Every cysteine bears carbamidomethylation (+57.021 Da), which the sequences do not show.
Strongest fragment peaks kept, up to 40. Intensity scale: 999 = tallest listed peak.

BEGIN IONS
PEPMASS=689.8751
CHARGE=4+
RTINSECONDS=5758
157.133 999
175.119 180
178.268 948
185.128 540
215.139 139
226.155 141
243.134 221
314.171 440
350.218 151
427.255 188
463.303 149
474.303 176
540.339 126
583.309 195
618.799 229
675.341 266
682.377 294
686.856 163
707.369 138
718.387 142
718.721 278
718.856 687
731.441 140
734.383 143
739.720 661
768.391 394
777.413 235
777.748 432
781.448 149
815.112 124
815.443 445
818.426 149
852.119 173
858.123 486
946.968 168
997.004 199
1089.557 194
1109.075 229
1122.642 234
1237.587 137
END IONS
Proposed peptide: ALELLPKVEEVVSLM[Oxidation]NEDEKTVVR, 0.99
Theoretical neutral mass: 2755.4677 Da
Error: +1.3 ppm
Intensity explained: 73%
Observed mass: 2755.471 Da
Order taken from the database: A1-L2, K7-V8, N16-D18, E19-K20, T21-V23
Assigned peaks:
175.119: y1
474.303: y4
731.441: y6
1089.557: y9
618.799: y10++
675.341: y11++
718.856: y12++
768.391: y13++
946.968: y16++
707.369: y18+++
1109.075: y19++
739.720: y19+++
777.413: y20+++
815.112: y21+++
858.123: y22+++
185.128: b2
314.171: b3
427.255: b4
540.339: b5
1122.642: b10
686.856: y12-CH4SO++
157.133: a2
215.139: internal LE-CO
226.155: internal PK
243.134: internal LE
583.309: internal PKVEE
682.377: internal PKVEEV
777.748: y20+++ 13C

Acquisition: This one is from Homo sapiens. Crosslinking mass spectrometry was used to map how the IKKbeta kinase docks to a peptide from the disordered C-terminal region of IkBalpha that carries a YDDX motif. Monomeric IKKbeta mixed with the IkB peptide was crosslinked with either EDC or BS3, in replicates. Conditions of this sample: material: recombinant IKKbeta with IkBalpha peptide. The sample was digested using trypsin. Instrument = Orbitrap Fusion Lumos.